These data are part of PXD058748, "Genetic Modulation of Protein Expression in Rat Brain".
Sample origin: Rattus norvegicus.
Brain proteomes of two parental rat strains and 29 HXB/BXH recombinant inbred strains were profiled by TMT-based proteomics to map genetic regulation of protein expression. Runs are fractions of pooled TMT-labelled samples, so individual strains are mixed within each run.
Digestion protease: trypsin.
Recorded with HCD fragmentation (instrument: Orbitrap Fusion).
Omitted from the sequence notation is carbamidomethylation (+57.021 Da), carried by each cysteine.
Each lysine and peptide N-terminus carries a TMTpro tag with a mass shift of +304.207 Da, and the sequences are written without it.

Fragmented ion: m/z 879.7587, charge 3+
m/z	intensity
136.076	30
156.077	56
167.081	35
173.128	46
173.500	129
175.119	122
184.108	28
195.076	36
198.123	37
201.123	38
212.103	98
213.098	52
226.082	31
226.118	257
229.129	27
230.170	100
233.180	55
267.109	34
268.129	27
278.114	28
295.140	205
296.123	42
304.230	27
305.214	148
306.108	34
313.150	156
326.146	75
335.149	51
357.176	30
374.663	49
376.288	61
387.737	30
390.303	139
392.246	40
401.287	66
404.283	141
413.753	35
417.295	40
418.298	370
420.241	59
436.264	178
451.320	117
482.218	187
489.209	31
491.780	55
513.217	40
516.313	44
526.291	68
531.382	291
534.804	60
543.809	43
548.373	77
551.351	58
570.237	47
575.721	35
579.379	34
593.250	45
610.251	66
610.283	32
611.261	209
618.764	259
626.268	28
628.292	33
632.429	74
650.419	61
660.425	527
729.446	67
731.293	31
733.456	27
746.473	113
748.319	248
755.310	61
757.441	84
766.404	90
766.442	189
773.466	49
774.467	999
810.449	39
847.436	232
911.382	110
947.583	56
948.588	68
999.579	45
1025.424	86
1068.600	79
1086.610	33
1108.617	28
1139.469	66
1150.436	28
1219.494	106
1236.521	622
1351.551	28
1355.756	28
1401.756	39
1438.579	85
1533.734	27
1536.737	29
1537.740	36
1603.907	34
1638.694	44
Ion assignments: 136.076 is immonium Y | 173.128 is internal SL-CO | 175.119 is y1 | 184.108 is internal NP-CO | 198.123 is internal PQ-CO | 201.123 is internal SL | 212.103 is internal NP | 226.118 is internal PQ | 267.109 is internal HE | 278.114 is internal NY | 295.140 is internal PQS-H2O | 305.214 is tag ion | 313.150 is internal PQS | 326.146 is internal PNN | 335.149 is y2 | 357.176 is internal LEN | 374.663 is y5^2+ | 390.303 is a1 | 418.298 is b1 | 482.218 is y3 | 489.209 is internal PNNY | 513.217 is y7^2+ | 531.382 is b2 | 570.237 is y8^2+ | 593.250 is y4-H2O | 610.251 is y9-NH3^2+ | 611.261 is y4 | 618.764 is y9^2+ | 626.268 is internal PNNYH | 628.292 is internal PQSLSD | 632.429 is a3 | 660.425 is b3 | 731.293 is y5-NH3 | 746.473 is a4 | 748.319 is y5 | 755.310 is internal PNNYHE | 757.441 is b4-NH3 | 774.467 is b4 | 911.382 is y6 | 999.579 is b6 | 1025.424 is y7 | 1068.600 is b7-H2O | 1086.610 is b7 | 1139.469 is y8 | 1219.494 is y9-NH3 | 1236.521 is y9 | 1351.551 is y10 | 1401.756 is b10 | 1438.579 is y11 | 1638.694 is y13
Matches:
* ILENPQSLSDPNNYHEFCR (prob. 99%)
Formula: C108[13C]7H174N30[15N]2O37S
Precursor error: -2.7 ppm
Backbone bonds with an ion: 17 of 18
Protein's organism: Rattus norvegicus
Measured neutral mass: 2636.254 Da